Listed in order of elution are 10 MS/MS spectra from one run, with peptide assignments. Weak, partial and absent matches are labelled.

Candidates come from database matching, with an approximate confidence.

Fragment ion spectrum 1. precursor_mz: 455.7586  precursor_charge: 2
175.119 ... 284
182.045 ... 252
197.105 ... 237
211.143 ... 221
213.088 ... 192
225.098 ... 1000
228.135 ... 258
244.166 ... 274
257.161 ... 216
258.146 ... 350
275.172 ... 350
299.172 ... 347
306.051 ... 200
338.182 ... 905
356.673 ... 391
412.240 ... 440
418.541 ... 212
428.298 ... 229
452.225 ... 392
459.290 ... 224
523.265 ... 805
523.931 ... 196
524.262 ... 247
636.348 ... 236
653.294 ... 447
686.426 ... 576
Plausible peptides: no reliable match
Neutral mass: 909.503 Da

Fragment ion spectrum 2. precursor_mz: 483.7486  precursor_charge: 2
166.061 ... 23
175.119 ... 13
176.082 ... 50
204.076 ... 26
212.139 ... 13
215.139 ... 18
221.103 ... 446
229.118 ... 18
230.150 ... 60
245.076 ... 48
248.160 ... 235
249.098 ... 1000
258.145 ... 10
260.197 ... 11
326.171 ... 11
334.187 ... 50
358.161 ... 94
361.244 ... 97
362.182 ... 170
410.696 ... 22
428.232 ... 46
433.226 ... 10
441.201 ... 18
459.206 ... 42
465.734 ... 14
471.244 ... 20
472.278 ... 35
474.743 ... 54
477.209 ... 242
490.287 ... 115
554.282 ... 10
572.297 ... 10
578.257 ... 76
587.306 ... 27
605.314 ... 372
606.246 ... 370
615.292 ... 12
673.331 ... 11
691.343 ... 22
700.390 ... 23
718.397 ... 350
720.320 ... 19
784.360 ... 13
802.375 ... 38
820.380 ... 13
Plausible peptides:
* M[Oxidation]NSKELTK	possible
Neutral mass: 965.483 Da
Marked peaks:
166.061 ... 23 "?"
175.119 ... 13 "?"
176.082 ... 50 "?"
204.076 ... 26 "?"
212.139 ... 13 "?"
215.139 ... 18 "?"
221.103 ... 446 "?"
229.118 ... 18 "?"
230.150 ... 60 "y2-H2O"
245.076 ... 48 "?"
248.160 ... 235 "y2"
249.098 ... 1000 "?"
258.145 ... 10 "?"
260.197 ... 11 "?"
326.171 ... 11 "?"
334.187 ... 50 "?"
358.161 ... 94 "?"
361.244 ... 97 "y3"
362.182 ... 170 "?"
410.696 ... 22 "b7 2+"
428.232 ... 46 "?"
433.226 ... 10 "?"
441.201 ... 18 "?"
459.206 ... 42 "b4-H2O"
465.734 ... 14 "?"
471.244 ... 20 "?"
472.278 ... 35 "y4-H2O"
474.743 ... 54 "precursor-H2O 2+"
477.209 ... 242 "b4"
490.287 ... 115 "y4"
554.282 ... 10 "?"
572.297 ... 10 "?"
578.257 ... 76 "a5"
587.306 ... 27 "?"
605.314 ... 372 "?"
606.246 ... 370 "b5"
615.292 ... 12 "?"
673.331 ... 11 "?"
691.343 ... 22 "?"
700.390 ... 23 "?"
718.397 ... 350 "?"
720.320 ... 19 "?"
784.360 ... 13 "?"
802.375 ... 38 "b7-H2O"
820.380 ... 13 "b7"

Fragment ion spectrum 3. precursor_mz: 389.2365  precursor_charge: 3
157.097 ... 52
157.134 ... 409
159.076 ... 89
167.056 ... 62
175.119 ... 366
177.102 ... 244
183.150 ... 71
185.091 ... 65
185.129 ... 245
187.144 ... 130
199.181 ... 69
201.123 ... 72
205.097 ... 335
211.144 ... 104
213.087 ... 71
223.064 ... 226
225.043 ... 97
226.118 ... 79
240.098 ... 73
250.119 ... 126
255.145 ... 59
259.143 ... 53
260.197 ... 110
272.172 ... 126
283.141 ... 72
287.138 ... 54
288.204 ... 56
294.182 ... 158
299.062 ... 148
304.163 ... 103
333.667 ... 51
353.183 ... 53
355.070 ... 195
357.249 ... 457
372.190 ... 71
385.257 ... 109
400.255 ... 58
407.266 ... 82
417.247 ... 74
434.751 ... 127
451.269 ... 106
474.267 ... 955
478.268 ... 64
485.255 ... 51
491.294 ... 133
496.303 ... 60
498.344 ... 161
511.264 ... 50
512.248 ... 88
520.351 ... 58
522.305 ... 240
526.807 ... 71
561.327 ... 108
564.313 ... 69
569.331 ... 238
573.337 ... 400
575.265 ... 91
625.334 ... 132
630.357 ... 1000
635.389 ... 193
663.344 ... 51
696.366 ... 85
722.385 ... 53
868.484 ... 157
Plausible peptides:
* LALGNKPDPLK	probable
PTMs: none
Monoisotopic mass: 1164.6867 Da
Precursor mass error: +0.9 ppm
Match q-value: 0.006
Source protein: Activator of (R)-2-hydroxyglutaryl-CoA dehydratase (aq_276, O66632)
Residues: 298-308
Neutral mass: 1164.688 Da
Marked peaks:
157.097 ... 52 "?"
157.134 ... 409 "a2"
159.076 ... 89 "?"
167.056 ... 62 "?"
175.119 ... 366 "?"
177.102 ... 244 "?"
183.150 ... 71 "?"
185.091 ... 65 "?"
185.129 ... 245 "b2"
187.144 ... 130 "?"
199.181 ... 69 "?"
201.123 ... 72 "?"
205.097 ... 335 "?"
211.144 ... 104 "?"
213.087 ... 71 "?"
223.064 ... 226 "?"
225.043 ... 97 "?"
226.118 ... 79 "?"
240.098 ... 73 "?"
250.119 ... 126 "?"
255.145 ... 59 "?"
259.143 ... 53 "?"
260.197 ... 110 "y2"
272.172 ... 126 "?"
283.141 ... 72 "?"
287.138 ... 54 "?"
288.204 ... 56 "?"
294.182 ... 158 "?"
299.062 ... 148 "?"
304.163 ... 103 "?"
333.667 ... 51 "?"
353.183 ... 53 "?"
355.070 ... 195 "?"
357.249 ... 457 "y3"
372.190 ... 71 "?"
385.257 ... 109 "?"
400.255 ... 58 "?"
407.266 ... 82 "?"
417.247 ... 74 "?"
434.751 ... 127 "y8 2+"
451.269 ... 106 "b5-H2O"
474.267 ... 955 "?"
478.268 ... 64 "?"
485.255 ... 51 "?"
491.294 ... 133 "y9 2+"
496.303 ... 60 "?"
498.344 ... 161 "?"
511.264 ... 50 "?"
512.248 ... 88 "?"
520.351 ... 58 "?"
522.305 ... 240 "?"
526.807 ... 71 "y10 2+"
561.327 ... 108 "?"
564.313 ... 69 "?"
569.331 ... 238 "y5"
573.337 ... 400 "?"
575.265 ... 91 "?"
625.334 ... 132 "?"
630.357 ... 1000 "?"
635.389 ... 193 "?"
663.344 ... 51 "?"
696.366 ... 85 "?"
722.385 ... 53 "?"
868.484 ... 157 "y8"

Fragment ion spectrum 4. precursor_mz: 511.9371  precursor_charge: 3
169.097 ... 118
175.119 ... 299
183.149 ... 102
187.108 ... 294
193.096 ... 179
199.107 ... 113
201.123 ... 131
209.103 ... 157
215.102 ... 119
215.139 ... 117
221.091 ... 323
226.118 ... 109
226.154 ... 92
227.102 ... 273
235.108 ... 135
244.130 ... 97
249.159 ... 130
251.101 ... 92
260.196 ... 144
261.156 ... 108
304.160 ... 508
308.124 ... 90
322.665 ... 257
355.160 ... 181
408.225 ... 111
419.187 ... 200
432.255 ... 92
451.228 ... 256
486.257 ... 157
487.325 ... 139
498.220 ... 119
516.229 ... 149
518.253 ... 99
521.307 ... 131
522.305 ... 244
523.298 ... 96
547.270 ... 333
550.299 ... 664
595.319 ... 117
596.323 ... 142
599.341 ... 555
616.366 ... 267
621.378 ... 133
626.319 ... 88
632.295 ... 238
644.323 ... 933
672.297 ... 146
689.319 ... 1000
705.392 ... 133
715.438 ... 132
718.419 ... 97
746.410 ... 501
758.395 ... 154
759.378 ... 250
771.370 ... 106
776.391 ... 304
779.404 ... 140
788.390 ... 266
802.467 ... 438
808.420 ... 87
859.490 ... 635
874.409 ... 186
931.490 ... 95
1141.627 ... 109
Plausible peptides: not identified
Neutral mass: 1532.789 Da
Several fragments fit a peptide of similar m/z: HALEVPELPPSTDK [z=3] - b2 209.103, b4 451.228, y5 547.270, b5 550.299, y6 644.323, b7 776.391

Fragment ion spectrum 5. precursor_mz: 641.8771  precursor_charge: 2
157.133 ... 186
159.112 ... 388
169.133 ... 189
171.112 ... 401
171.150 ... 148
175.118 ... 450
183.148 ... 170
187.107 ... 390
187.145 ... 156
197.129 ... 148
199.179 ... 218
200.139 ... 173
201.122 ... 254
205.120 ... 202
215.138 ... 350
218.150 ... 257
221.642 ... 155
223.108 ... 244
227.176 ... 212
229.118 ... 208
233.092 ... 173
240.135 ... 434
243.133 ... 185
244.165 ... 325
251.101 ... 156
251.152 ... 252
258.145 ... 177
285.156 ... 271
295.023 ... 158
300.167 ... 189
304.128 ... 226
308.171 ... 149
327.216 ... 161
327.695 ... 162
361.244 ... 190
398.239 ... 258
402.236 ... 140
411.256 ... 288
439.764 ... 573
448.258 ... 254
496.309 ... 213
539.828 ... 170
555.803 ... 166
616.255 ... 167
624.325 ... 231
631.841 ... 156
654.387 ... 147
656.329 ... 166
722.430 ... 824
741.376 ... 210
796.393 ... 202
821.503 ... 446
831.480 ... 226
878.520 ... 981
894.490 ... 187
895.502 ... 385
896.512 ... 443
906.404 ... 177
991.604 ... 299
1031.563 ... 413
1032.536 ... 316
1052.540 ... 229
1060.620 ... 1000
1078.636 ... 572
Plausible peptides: not identified
Neutral mass: 1281.740 Da

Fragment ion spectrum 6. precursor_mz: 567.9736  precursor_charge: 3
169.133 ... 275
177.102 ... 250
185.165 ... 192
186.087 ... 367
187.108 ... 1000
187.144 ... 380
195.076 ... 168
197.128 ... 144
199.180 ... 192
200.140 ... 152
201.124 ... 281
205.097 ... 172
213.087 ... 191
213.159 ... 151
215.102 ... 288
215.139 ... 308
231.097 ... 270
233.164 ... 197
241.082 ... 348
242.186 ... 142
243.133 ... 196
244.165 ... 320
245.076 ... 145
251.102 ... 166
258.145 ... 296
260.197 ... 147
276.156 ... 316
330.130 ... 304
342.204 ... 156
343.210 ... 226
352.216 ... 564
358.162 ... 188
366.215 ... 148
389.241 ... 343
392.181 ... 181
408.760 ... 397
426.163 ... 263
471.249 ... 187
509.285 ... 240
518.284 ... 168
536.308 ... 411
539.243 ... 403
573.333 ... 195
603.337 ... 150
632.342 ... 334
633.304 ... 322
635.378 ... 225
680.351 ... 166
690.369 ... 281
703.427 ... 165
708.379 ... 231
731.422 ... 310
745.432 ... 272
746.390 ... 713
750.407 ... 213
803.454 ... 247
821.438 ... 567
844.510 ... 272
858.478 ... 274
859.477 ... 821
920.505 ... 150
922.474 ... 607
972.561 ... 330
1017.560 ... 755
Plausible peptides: no reliable match
Neutral mass: 1700.899 Da
Several fragments fit a peptide of similar m/z: RKPYSVILLDEIEK [z=3] - y2 276.156, y3 389.241, y4 518.284, b6 731.422, y6 746.390, b7 844.510, y7 859.477, y8 972.561

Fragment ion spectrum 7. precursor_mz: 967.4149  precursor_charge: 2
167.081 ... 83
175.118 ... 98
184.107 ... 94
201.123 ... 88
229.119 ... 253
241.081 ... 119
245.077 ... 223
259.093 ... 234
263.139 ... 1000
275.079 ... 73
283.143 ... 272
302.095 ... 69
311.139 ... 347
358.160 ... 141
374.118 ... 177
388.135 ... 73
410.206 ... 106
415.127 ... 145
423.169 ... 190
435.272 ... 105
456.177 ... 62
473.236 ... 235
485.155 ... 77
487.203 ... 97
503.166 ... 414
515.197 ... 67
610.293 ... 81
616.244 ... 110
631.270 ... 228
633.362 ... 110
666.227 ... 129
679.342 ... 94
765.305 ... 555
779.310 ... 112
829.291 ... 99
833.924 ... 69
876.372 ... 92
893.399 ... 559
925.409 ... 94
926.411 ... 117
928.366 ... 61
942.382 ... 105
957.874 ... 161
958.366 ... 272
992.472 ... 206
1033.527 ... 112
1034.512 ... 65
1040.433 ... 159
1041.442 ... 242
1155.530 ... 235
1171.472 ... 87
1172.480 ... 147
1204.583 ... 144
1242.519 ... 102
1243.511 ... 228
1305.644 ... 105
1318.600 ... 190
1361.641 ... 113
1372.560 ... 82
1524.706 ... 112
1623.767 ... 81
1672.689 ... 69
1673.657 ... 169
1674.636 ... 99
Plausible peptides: none found
Neutral mass: 1932.815 Da

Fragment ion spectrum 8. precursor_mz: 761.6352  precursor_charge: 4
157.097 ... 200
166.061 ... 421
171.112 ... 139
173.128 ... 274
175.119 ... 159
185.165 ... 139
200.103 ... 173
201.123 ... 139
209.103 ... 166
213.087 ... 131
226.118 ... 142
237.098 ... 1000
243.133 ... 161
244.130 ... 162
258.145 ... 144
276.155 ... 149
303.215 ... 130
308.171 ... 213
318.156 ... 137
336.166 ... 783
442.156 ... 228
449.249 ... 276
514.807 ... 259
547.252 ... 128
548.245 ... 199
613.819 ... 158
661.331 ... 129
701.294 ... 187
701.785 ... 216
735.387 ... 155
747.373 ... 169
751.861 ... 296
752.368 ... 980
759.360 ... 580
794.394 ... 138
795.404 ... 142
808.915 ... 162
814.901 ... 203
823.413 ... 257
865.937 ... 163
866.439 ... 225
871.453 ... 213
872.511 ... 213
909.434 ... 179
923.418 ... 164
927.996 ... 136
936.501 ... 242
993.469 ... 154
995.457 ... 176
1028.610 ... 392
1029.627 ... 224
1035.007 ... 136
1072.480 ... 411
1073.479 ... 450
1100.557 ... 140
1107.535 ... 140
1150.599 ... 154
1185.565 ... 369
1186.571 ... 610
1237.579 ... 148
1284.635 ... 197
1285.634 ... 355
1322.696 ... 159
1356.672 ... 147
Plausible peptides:
* GVSIGGYGELHYINNPDNDPSSIIDLKR	possible
Neutral mass: 3042.512 Da
Marked peaks:
157.097 ... 200 "b2"
166.061 ... 421 "?"
171.112 ... 139 "?"
173.128 ... 274 "?"
175.119 ... 159 "y1"
185.165 ... 139 "?"
200.103 ... 173 "?"
201.123 ... 139 "?"
209.103 ... 166 "?"
213.087 ... 131 "?"
226.118 ... 142 "b3-H2O"
237.098 ... 1000 "?"
243.133 ... 161 "?"
244.130 ... 162 "b3"
258.145 ... 144 "?"
276.155 ... 149 "?"
303.215 ... 130 "y2"
308.171 ... 213 "?"
318.156 ... 137 "?"
336.166 ... 783 "?"
442.156 ... 228 "?"
449.249 ... 276 "?"
514.807 ... 259 "y9 2+"
547.252 ... 128 "?"
548.245 ... 199 "?"
613.819 ... 158 "?"
661.331 ... 129 "?"
701.294 ... 187 "?"
701.785 ... 216 "?"
735.387 ... 155 "y13 2+"
747.373 ... 169 "?"
751.861 ... 296 "?"
752.368 ... 980 "?"
759.360 ... 580 "?"
794.394 ... 138 "?"
795.404 ... 142 "?"
808.915 ... 162 "?"
814.901 ... 203 "?"
823.413 ... 257 "?"
865.937 ... 163 "?"
866.439 ... 225 "?"
871.453 ... 213 "?"
872.511 ... 213 "?"
909.434 ... 179 "?"
923.418 ... 164 "?"
927.996 ... 136 "?"
936.501 ... 242 "?"
993.469 ... 154 "?"
995.457 ... 176 "?"
1028.610 ... 392 "y9"
1029.627 ... 224 "?"
1035.007 ... 136 "?"
1072.480 ... 411 "?"
1073.479 ... 450 "?"
1100.557 ... 140 "?"
1107.535 ... 140 "?"
1150.599 ... 154 "?"
1185.565 ... 369 "?"
1186.571 ... 610 "?"
1237.579 ... 148 "?"
1284.635 ... 197 "?"
1285.634 ... 355 "?"
1322.696 ... 159 "?"
1356.672 ... 147 "?"

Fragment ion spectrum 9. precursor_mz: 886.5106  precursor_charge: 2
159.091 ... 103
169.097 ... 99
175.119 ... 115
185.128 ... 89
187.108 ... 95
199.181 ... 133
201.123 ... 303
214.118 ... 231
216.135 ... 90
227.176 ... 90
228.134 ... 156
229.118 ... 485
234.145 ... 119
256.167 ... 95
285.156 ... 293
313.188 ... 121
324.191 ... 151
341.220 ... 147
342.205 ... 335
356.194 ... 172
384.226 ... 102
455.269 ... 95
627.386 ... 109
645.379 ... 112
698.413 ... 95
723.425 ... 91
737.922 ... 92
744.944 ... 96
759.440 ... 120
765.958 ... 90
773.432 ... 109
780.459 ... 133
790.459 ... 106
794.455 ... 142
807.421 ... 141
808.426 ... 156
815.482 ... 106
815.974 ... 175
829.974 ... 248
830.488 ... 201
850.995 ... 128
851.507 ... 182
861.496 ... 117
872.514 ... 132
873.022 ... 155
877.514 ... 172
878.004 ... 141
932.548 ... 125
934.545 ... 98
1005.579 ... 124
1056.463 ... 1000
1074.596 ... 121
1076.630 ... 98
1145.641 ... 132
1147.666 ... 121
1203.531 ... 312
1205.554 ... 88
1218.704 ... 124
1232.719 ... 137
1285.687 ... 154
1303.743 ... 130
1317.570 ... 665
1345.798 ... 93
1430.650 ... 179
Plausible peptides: unassigned
Neutral mass: 1771.007 Da
Several fragments fit a peptide of similar m/z: EVLINFPEYFSEER [z=2] - y1 175.119, b2 229.118, b3 342.205, y8 1056.463, y9 1203.531, y10 1317.570, y11 1430.650

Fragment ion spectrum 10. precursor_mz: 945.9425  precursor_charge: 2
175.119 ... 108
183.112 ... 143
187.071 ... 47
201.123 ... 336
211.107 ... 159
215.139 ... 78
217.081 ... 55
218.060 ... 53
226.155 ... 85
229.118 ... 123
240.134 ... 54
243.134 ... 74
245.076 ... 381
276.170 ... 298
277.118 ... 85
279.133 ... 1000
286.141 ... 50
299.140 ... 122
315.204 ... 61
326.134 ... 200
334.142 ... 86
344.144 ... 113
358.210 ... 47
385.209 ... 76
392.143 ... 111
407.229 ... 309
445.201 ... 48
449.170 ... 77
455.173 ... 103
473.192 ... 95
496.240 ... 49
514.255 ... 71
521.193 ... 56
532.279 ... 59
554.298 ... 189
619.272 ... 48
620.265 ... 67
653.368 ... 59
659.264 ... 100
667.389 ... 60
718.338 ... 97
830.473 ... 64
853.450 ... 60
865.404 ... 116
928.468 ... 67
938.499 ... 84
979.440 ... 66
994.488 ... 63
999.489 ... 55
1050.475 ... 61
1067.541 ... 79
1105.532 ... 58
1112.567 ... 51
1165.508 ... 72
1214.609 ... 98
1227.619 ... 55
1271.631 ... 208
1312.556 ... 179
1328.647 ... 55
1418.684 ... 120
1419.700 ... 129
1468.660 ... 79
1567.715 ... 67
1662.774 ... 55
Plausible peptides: unknown
Neutral mass: 1889.870 Da

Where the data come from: Organism of origin: Aquifex aeolicus. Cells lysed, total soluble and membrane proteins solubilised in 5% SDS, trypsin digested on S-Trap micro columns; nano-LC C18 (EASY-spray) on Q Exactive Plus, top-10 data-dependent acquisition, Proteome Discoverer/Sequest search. Sample details: strain: VF5; material: cells; medium: SME mineral medium with thiosulfate under H2/CO2; time: late exponential phase; extract: total protein extract (5% SDS), S-Trap digestion. The protease used was trypsin. Precursor fragmentation: HCD.